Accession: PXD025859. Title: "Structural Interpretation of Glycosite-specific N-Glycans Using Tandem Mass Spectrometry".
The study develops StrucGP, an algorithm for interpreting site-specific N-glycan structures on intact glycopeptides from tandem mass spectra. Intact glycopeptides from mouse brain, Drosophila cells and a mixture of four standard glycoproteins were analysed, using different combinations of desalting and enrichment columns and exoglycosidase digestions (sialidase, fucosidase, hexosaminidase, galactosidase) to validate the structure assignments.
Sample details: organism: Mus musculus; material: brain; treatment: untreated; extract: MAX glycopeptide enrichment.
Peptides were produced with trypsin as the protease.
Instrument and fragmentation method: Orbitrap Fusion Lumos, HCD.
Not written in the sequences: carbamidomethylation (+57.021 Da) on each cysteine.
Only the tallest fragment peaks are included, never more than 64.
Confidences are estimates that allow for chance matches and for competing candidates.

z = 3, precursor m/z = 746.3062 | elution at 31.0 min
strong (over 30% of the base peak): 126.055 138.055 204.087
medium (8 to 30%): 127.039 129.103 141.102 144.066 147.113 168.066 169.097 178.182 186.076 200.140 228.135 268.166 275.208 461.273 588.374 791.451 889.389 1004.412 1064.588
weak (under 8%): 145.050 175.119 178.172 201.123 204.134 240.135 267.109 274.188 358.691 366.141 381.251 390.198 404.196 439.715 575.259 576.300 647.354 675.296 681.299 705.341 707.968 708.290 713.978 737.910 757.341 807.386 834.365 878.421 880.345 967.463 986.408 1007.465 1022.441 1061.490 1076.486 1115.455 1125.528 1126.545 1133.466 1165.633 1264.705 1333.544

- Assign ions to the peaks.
  - y1 +K, 147.113
- y2 +K, 275.208
- y4 +GE, 461.273
- b2 +PA, 169.097
- b3 +V, 268.166
- b4 +I, 381.251
- b6 +HE, 647.354
- b7 +C, 807.386
- b7 2+, 404.196
- b8 +A, 878.421
- b8 2+, 439.715
- b9 +E, 1007.465
- y1-H2O, 129.103
- a2, 141.102

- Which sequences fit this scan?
  PAVIHECAEEDDS[Phospho]ENGEKK (confidence 99%)

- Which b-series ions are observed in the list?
  b2, b3, b4, b6, b7, b8 and b9.